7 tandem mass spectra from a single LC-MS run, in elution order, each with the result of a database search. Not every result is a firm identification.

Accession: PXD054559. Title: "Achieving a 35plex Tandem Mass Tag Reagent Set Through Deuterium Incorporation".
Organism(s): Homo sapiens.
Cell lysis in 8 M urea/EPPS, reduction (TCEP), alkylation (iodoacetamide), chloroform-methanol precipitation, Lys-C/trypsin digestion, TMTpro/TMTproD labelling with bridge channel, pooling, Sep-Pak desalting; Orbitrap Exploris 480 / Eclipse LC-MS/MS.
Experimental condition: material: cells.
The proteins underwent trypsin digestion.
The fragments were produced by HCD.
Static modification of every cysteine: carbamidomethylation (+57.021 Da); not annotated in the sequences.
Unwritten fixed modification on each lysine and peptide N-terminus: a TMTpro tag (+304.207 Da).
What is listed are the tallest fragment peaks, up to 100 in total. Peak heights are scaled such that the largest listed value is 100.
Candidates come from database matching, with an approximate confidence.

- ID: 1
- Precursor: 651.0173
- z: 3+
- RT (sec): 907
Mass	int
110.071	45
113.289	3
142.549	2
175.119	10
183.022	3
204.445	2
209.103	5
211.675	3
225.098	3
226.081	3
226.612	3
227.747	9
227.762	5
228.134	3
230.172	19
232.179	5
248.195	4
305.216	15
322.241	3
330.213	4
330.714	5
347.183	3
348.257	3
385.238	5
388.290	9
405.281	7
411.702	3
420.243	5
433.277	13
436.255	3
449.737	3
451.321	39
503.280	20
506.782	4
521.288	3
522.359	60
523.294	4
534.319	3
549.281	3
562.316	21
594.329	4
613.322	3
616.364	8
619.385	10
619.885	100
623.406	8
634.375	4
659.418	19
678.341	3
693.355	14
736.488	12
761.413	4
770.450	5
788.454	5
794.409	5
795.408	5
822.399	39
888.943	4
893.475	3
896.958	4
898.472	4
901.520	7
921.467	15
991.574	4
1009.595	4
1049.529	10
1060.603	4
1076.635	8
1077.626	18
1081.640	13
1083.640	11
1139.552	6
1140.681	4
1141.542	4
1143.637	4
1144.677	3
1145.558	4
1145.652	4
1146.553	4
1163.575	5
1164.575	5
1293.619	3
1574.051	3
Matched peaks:
mz,ion
451.321,y1+ +K
522.359,y2+ +A
659.418,y3+ +H
330.213,y3++
901.520,y5+ +NQ
433.277,b1+ +Q
562.316,b2+ +E
693.355,b3+ +M
822.399,b4+ +E
921.467,b5+ +V
1049.529,b6+ +Q
1163.575,b7+ +N
770.450,y4-NH3+
506.782,y6-NH3++
1145.558,b7-H2O+
1146.553,b7-NH3+
405.281,a1+
534.319,a2+
794.409,a4+
893.475,a5+
209.103,HA internal
228.134,VQ internal
110.071,immonium H
305.216,cleaved tag
330.714,y3++ iso1
795.408,a4+ iso1
1164.575,b7+ iso1
Peptide: QEMEVQNQHAK as its M+1 isotope, almost certain
Modified residues: only the fixed ones | Residues whose order the peaks leave open: none

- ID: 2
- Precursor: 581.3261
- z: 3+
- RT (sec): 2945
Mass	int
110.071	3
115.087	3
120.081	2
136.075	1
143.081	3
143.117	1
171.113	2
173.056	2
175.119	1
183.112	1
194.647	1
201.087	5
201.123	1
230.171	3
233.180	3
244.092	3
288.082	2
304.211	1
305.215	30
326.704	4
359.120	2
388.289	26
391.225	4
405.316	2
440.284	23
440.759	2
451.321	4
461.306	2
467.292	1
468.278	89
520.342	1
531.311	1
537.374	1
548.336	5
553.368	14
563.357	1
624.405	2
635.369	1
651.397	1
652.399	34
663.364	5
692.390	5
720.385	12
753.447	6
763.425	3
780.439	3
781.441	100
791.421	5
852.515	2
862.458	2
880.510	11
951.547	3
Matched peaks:
mz,ion
451.321,y1+ +K
548.336,y2+ +D(-h2o)
663.364,y3+ +D
720.385,y4+ +G
791.421,y5+ +A
862.458,y6+ +A
468.278,b1+ +Y
652.399,b3+ +LA
781.441,b4+ +E
880.510,b5+ +V
951.547,b6+ +A
531.311,y2-NH3+
763.425,b4-H2O+
440.284,a1+
553.368,a2+
624.405,a3+
753.447,a4+
852.515,a5+
115.087,AA-CO internal
143.081,AA internal
143.117,VA-CO internal
171.113,VA internal
173.056,GD internal
201.087,AE internal
244.092,AGD internal
136.075,immonium Y
305.215,cleaved tag
Peptide: YLAEVAAGDD(-h2o)K, highly likely
Modified residues: dehydration on D10 | Residues whose order the peaks leave open: L2-A3

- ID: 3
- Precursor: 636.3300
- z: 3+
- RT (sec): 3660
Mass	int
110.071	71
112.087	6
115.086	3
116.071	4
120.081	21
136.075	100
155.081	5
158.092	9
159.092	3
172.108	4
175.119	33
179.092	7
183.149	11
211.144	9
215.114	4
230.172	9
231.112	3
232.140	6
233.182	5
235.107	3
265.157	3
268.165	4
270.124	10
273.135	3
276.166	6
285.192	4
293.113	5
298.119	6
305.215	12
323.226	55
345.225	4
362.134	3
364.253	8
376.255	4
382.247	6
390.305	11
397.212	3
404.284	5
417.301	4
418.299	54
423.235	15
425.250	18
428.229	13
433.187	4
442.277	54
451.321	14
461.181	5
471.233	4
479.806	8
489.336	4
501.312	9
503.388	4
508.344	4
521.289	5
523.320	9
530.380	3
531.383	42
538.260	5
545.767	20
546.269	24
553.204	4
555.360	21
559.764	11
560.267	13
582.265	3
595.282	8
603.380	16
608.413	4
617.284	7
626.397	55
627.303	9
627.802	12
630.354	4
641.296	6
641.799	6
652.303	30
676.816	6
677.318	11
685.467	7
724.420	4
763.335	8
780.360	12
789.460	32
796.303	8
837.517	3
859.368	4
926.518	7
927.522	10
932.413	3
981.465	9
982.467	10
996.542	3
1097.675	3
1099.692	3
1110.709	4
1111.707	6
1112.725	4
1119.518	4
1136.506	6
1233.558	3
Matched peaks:
mz,ion
175.119,y1+ +R
232.140,y2+ +G
345.225,y3+ +L
442.277,y4+ +P
555.360,y5+ +L
626.397,y6+ +A
789.460,y7+ +Y
926.518,y8+ +H
981.465,b5+
559.764,b6++ +H
641.296,b7++ +Y
676.816,b8++ +A
158.092,y1-NH3+
215.114,y2-NH3+
425.250,y4-NH3+
268.165,PLG internal
110.071,immonium H
112.087,immonium R-NH3
136.075,immonium Y
159.092,immonium W
305.215,cleaved tag
560.267,b6++ iso1
641.799,b7++ iso1
982.467,b5+ iso1
Peptide: Q(-nh3)WYESHYALPLGR, more likely than not

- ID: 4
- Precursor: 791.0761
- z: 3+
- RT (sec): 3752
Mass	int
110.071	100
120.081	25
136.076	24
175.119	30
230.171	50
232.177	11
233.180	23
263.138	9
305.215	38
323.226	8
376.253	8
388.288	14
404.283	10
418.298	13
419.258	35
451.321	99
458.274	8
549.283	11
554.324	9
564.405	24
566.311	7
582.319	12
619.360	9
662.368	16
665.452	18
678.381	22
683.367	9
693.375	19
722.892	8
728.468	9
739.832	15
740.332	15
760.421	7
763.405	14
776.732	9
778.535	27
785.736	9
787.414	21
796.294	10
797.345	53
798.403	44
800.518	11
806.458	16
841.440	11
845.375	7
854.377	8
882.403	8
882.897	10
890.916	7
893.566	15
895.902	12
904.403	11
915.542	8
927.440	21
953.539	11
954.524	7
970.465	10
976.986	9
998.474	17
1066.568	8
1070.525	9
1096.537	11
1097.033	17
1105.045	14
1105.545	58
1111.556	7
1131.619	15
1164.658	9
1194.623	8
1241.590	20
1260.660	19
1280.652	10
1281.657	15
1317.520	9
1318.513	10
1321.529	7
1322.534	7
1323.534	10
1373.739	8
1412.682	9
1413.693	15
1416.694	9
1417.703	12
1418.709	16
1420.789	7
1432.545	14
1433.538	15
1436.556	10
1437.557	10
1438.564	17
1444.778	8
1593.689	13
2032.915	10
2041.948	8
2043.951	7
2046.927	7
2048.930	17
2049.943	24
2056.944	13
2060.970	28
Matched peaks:
mz,ion
451.321,y1+ +K
564.405,y2+ +I
665.452,y3+ +T
778.535,y4+ +L
915.542,y5+ +D(na)
458.274,y5++
1131.619,y7+ +TD
566.311,y7++
1260.660,y8+ +E
1373.739,y9+ +I
1444.778,y10+ +A
722.892,y10++
787.414,y11++ +E
976.986,y14++ +YTD
419.258,b1+ +N
582.319,b2+ +Y
683.367,b3+ +T
798.403,b4+ +D
927.440,b5+ +E
998.474,b6+ +A
1111.556,b7+ +I
1593.689,b11+
554.324,a2+
136.076,immonium Y
305.215,cleaved tag
Peptide: NYTDEAIETDDLTIK with a sodium ion in place of a proton (+21.982 Da); the site is not settled, highly likely

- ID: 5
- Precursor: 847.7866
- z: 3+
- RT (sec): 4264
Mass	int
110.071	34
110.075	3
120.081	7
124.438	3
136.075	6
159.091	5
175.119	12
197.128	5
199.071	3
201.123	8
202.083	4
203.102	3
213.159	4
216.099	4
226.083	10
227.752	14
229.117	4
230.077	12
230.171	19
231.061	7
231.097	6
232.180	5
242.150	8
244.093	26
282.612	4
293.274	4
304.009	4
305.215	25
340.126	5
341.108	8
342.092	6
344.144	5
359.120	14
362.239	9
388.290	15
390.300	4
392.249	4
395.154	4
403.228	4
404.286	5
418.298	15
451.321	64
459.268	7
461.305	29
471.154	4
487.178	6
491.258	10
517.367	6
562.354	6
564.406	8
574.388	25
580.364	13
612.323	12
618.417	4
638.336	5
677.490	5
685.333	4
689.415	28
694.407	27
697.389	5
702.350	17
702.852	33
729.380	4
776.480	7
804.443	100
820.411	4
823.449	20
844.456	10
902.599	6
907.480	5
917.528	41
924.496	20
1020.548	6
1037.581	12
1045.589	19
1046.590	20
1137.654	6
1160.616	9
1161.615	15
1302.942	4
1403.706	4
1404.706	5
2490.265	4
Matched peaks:
mz,ion
451.321,y1+ +K
580.364,y2+ +E
694.407,y3+ +N
823.449,y4+ +E
924.496,y5+ +T
1037.581,y6+ +L
362.239,b1+ +G
461.305,b2+ +V
574.388,b3+ +L
689.415,b4+ +D
804.443,b5+ +D
917.528,b6+ +L
1045.589,b7+ +Q
1160.616,b8+ +D
1403.706,b10+ +NE
562.354,y2-H2O+
1020.548,y6-NH3+
201.123,LD-CO internal
202.083,DN-CO internal
203.102,TE-CO internal
213.159,VL internal
216.099,QD-CO internal
229.117,LD internal
230.077,DN internal
231.061,DD internal
231.097,TE internal
242.150,LQ internal
244.093,QD internal
341.108,DNE-H2O internal
344.144,LDD internal
359.120,DNE internal
487.178,QDNE internal
305.215,cleaved tag
1046.590,b7+ iso1
1161.615,b8+ iso1
1404.706,b10+ iso1
Peptide: GVLDDLQDNEVLTENEK as its M+2 isotope, almost certain
Modified residues: only the fixed ones | Residues whose order the peaks leave open: N9-E10

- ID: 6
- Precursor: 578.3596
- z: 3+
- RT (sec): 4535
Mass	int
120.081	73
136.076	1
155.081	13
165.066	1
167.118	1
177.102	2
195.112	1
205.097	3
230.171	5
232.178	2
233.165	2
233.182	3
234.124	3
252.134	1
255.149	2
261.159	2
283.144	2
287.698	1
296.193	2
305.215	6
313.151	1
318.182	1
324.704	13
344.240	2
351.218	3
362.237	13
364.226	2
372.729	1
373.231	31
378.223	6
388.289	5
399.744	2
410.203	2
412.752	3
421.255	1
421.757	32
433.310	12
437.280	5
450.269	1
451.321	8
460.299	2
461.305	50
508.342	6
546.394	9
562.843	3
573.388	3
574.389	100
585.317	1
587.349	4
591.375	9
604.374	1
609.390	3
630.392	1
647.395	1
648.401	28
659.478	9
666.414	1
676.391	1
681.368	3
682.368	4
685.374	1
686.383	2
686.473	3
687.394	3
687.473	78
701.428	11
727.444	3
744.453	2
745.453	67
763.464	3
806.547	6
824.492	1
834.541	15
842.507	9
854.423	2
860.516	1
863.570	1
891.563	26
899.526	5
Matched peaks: -
Peptide: no reliable match

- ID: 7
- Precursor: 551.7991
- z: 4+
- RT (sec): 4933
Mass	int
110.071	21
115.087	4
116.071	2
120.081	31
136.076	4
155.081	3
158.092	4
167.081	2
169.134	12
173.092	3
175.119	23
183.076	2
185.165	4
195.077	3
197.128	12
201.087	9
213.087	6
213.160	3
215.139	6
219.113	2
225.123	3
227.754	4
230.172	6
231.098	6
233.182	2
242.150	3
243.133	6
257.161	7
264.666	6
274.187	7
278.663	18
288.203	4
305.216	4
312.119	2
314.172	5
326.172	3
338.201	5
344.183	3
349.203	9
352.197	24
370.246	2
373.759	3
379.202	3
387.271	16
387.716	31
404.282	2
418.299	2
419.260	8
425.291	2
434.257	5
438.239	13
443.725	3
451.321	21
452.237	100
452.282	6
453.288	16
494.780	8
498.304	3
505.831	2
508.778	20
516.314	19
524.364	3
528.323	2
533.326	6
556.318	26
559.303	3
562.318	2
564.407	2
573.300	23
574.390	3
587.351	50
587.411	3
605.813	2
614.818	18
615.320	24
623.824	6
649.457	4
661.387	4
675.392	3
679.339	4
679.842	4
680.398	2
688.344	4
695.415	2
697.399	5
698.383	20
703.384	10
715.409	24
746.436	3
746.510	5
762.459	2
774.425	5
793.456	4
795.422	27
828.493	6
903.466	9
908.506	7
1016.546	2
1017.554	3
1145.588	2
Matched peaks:
mz,ion
175.119,y1+ +R
274.187,y2+ +V
387.271,y3+ +L
516.314,y4+ +E
587.351,y5+ +A
715.409,y6+ +Q
828.493,y7+ +L
419.260,b1+ +N
556.318,b2+ +H
278.663,b2++
703.384,b3+ +F
352.197,b3++
774.425,b4+ +A
387.716,b4++
903.466,b5+ +E
452.237,b5++
1016.546,b6+ +I
508.778,b6++
1145.588,b7+ +E
573.300,b7++
623.824,b8++ +T
688.344,b9++ +E
158.092,y1-NH3+
257.161,y2-NH3+
370.246,y3-NH3+
498.304,y4-H2O+
697.399,y6-H2O+
698.383,y6-NH3+
349.203,y6-H2O++
379.202,b4-NH3++
443.725,b5-NH3++
614.818,b8-H2O++
679.339,b9-H2O++
528.323,a2+
675.392,a3+
173.092,AE-CO internal
183.076,AE-H2O internal
185.165,LV-CO internal
201.087,AE internal
213.087,ET-H2O internal
213.160,LV internal
215.139,EI-CO internal
219.113,FA internal
225.123,EI-H2O internal
231.098,ET internal
242.150,LQ internal
243.133,EI internal
314.172,AEI internal
326.172,IET-H2O internal
344.183,IET internal
110.071,immonium H
120.081,immonium F
305.216,cleaved tag
615.320,b8-H2O++ iso1
679.842,b9-H2O++ iso1
1017.554,b6+ iso1
Peptide: NHFAEIETELQAELVR as its M+1 isotope, almost certain
Modified residues: only the fixed ones | Residues whose order the peaks leave open: none